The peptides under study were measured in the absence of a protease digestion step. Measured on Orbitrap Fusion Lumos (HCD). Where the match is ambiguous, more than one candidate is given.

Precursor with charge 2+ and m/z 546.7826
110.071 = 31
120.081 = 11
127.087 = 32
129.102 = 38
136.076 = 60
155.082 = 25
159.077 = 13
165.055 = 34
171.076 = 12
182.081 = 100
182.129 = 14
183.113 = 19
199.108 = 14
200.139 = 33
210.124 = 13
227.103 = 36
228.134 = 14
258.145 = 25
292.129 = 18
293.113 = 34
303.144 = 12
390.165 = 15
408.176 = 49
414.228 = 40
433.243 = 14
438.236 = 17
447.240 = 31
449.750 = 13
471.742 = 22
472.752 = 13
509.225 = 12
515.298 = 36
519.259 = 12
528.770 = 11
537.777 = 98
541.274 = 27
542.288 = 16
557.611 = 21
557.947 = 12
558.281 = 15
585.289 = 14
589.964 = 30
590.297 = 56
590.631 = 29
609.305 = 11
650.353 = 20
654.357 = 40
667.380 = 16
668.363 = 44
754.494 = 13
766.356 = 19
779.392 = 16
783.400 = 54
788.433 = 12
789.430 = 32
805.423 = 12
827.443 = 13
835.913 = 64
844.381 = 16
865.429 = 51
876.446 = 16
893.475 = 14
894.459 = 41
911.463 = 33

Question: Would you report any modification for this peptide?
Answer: No, there is none to report.

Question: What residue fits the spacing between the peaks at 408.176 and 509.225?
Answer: The spacing of 101.049 matches threonine (T), whose residue mass is 101.048.

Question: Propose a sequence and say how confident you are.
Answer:
1. QVVKETPEY - high, 98%

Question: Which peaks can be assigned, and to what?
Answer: 136.076 -> immonium Y; 182.081 -> y(1); 200.139 -> a(2); 210.124 -> b(2)-H2O; 228.134 -> b(2); 293.113 -> y(2)-H2O; 390.165 -> y(3)-H2O; 408.176 -> y(3); 447.240 -> b(8)-H2O++; 509.225 -> y(4); 537.777 -> precursor-H2O++; 667.380 -> b(6)-H2O; 668.363 -> b(6)-NH3; 766.356 -> y(6); 865.429 -> y(7); 893.475 -> b(8)-H2O; 894.459 -> b(8)-NH3